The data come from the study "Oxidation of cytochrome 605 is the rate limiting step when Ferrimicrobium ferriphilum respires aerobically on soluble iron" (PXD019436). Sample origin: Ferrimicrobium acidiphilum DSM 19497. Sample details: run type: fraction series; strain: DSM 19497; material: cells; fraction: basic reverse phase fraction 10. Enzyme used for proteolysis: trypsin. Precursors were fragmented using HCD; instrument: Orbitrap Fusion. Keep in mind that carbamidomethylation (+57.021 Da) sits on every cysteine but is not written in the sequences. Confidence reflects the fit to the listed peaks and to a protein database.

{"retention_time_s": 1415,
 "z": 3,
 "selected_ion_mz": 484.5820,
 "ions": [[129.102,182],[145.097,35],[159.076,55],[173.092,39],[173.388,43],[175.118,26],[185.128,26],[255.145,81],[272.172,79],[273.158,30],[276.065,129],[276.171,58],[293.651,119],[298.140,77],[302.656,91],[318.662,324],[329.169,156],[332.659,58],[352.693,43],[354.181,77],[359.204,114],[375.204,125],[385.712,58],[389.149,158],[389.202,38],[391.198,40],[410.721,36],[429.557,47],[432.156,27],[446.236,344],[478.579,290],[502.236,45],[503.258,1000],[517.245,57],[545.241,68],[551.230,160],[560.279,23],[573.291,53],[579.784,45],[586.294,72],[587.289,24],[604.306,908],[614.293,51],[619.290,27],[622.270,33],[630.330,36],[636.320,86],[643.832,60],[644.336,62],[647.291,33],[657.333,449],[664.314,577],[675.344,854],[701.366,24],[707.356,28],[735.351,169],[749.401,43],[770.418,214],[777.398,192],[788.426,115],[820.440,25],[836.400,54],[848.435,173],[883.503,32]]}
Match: FKDCILATGSSPR
Probability: 0.99
Monoisotopic mass: 1450.7238 Da
Explained intensity: 82%
Protein: Dihydrolipoyl dehydrogenase (pdhD1, A0A0D8FUU0)
Organism: Ferrimicrobium acidiphilum
Order not shown by the fragments: F1-K2
Identified fragments: 503.26 -> y5, 604.31 -> y6, 675.34 -> y7, 664.31 -> b5, 657.33 -> y7-H2O, 446.24 -> y4, 478.58 -> parent-H2O(3+), 770.42 -> y8-H2O, 777.40 -> b6, 848.44 -> b7, 551.23 -> b4, 389.15 -> int(DCI), 329.17 -> y7-H2O(2+), 276.07 -> int(DC), 293.65 -> y6-H2O(2+), 788.43 -> y8, 359.20 -> y3, 302.66 -> y6(2+), 636.32 -> a5, 255.15 -> y2-NH3, 272.17 -> y2, 586.29 -> y6-H2O, 644.34 -> y12-H2O(2+) isotope, 643.83 -> y12-H2O(2+), 276.17 -> b2, 332.66 -> b5(2+), 385.71 -> y8-H2O(2+), 517.25 -> int(KDCI), 159.08 -> int(TG), 502.24 -> int(DCIL), 579.78 -> y11-H2O(2+), 749.40 -> a6, 391.20 -> b3, 173.09 -> int(AT), 389.20 -> b6(2+), 145.10 -> int(AT-CO), 647.29 -> b5-NH3, 883.50 -> y9-H2O, 185.13 -> int(LA), 175.12 -> y1, 820.44 -> a7